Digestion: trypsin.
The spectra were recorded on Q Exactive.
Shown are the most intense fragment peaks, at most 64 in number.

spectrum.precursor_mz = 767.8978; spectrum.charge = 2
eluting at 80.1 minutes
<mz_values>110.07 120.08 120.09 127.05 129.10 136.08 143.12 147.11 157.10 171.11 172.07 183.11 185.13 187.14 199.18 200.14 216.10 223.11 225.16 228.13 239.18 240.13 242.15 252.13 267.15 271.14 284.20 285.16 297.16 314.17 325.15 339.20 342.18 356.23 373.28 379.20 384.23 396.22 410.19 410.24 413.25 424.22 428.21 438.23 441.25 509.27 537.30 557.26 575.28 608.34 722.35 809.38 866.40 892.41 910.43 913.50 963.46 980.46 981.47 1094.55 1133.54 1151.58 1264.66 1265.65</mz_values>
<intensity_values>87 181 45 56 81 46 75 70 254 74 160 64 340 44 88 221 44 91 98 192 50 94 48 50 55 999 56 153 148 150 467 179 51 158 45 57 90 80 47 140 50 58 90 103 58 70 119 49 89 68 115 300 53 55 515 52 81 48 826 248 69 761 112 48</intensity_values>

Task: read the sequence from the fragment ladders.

The 2+ precursor at m/z 767.8978 corresponds to a neutral mass of 1533.781 Da.

In the y series, reading runs from the C-terminus and begins at water plus a proton (19.018):
y1 185.13: +166.11 = R(+10.01)
y2 314.17: +129.04 = E
y3 428.21: +114.04 = N
y4 575.28: +147.07 = F
y5 722.35: +147.07 = F
y6 809.38: +87.03 = S
y7 910.43: +101.05 = T
y8 981.47: +71.04 = A
y9 1094.55: +113.08 = L/I
y10 1151.58: +57.03 = G
y11 1264.66: +113.08 = L/I
Subtract the last y ion from the whole peptide (MH+): 270.13 = a gap that fits N + R (order open)

b series, N-terminal end first, starting from the mass of a proton (1.007):
b? 157.10: +156.09 = a gap that fits R, or G + V (order open)
b? 271.14: +114.04 = N
b? 384.23: +113.09 = L/I
b? 441.25: +57.02 = G

These steps get as far as <156.09>NLGLATSFFNER(+10), leaving the gaps open. Each L may be isoleucine.

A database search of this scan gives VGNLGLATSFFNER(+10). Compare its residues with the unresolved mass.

Gap 156.09 -> VG (156.090)
Peptide mass: 1533.782 Da (calculated).

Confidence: very strong, 99%
Peaks accounted for: 120.08 is immonium F; 129.10 is a(2); 143.12 is int LG-CO; 157.10 is b(2); 171.11 is int LG; 172.07 is int GN; 185.13 is y(1); 200.14 is int NL-CO; 228.13 is int NL; 242.15 is int GLA; 271.14 is b(3); 284.20 is int LGL; 285.16 is int GNL; 314.17 is y(2); 342.18 is int GNLG; 356.23 is a(4); 384.23 is b(4); 413.25 is a(5); 424.22 is b(5)-NH3; 428.21 is y(3); 441.25 is b(5); 537.30 is b(6)-NH3; 575.28 is y(4); 608.34 is b(7)-NH3; 722.35 is y(5); 809.38 is y(6); 892.41 is y(7)-H2O; 910.43 is y(7); 963.46 is y(8)-H2O; 981.47 is y(8); 1094.55 is y(9); 1151.58 is y(10); 1264.66 is y(11)